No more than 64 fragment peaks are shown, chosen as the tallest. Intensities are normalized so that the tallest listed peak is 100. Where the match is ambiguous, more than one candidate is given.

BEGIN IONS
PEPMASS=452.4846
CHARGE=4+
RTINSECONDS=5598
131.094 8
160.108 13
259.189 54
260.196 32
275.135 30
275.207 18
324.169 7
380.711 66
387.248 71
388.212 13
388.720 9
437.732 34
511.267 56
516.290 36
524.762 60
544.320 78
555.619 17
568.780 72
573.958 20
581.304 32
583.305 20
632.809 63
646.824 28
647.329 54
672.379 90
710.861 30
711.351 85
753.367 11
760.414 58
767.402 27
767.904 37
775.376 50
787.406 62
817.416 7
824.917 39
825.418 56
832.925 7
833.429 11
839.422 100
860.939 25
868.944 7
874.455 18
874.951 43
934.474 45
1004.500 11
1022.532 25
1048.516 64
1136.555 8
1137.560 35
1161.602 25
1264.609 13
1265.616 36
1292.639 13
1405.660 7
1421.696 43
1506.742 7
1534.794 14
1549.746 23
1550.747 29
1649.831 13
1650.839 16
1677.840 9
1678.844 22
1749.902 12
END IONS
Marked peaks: 275.21 (y2 +KK); 131.09 (z1 +K); 259.19 (z2 +K); 387.25 (z3 +Q); 516.29 (z4 +E); 647.33 (z5 +M); 324.17 (z5^2); 760.41 (z6 +L); 380.71 (z6^2); 874.46 (z7 +N); 437.73 (z7^2); 511.27 (z8^2 +F); 1136.56 (z9 +D); 568.78 (z9^2); 1264.61 (z10 +Q); 632.81 (z10^2); 710.86 (z11^2 +R); 767.40 (z12^2 +L); 824.92 (z13^2 +D); 573.96 (z14^3 +A); 160.11 (c2 +AA); 275.14 (c3 +D); 544.32 (c5 +LR); 672.38 (c6 +Q); 787.41 (c7 +D); 934.47 (c8 +F); 1048.52 (c9 +N); 524.76 (c9^2); 1161.60 (c10 +L); 581.30 (c10^2); 1292.64 (c11 +M); 646.82 (c11^2); 1421.70 (c12 +E); 711.35 (c12^2); 1549.75 (c13 +Q); 775.38 (c13^2); 1677.84 (c14 +K); 839.42 (c14^2); 260.20 (z2+H); 1022.53 (z8+H); 1137.56 (z9+H); 1265.62 (z10+H); 1649.83 (z13+H); 767.90 (z12^2 M+1); 825.42 (z13^2 M+1); 1550.75 (c13 M+1); 1650.84 (z13+H M+1)
Proposed sequence: AADLRQDFNLMEQKK
How sure: 99%
Modifications: none; Molecular formula: C77H127N23O25S; Monoisotopic mass: 1805.9094 Da; Precursor error: -0.1 ppm; Bonds covered: 14 of 14; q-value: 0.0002; Protein's organism: Mus musculus; Neutral mass: 1805.909 Da

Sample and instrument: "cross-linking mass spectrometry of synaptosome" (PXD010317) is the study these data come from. Material from Mus musculus was analysed. Conditions of this sample: run type: fraction series; strain: C57BL/6; material: hippocampus; extract: synaptosome fraction; treatment: DSSO cross-linking; fraction: SCX fraction 18. The digestion used trypsin. Setup: LTQ Orbitrap Elite, ETD.